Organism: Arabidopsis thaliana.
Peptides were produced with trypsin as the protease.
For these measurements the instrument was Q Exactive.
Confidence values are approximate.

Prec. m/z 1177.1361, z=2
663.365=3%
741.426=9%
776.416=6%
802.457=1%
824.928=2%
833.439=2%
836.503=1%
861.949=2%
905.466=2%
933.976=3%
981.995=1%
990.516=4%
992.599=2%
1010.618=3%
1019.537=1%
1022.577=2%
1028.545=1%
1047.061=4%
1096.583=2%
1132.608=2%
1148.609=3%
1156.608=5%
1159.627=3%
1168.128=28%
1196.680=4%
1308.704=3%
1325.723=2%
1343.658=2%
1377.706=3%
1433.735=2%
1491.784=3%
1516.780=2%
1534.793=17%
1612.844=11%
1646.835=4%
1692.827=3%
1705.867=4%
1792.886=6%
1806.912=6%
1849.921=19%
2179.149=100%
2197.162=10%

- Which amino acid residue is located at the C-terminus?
  R, arginine.

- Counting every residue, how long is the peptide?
  Peptide length = 21 residues.

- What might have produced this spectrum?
  FILIGSGNPEEGELRPQLLDR 0.99

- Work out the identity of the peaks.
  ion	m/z
y6	741.43
y8	1010.62
y10	1196.68
y11	1325.72
y11^2+	663.37
y13^2+	776.42
y14^2+	833.44
y15^2+	861.95
y16^2+	905.47
y17^2+	933.98
y18^2+	990.52
y19^2+	1047.06
b8	802.46
b10	1028.55
b13	1343.66
b15	1612.84
b20	2179.15
y8-H2O	992.60
y11-NH3	1308.70
y13-NH3	1534.79
y14-NH3^2+	824.93
y15-NH3	1705.87
y16-NH3	1792.89
y17-NH3	1849.92
y18-NH3^2+	982.00
parent-H2O^2+	1168.13

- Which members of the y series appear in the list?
  y6, y8, y10, y11, y13, y14, y15, y16, y17, y18 and y19.

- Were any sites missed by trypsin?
  Zero missed sites.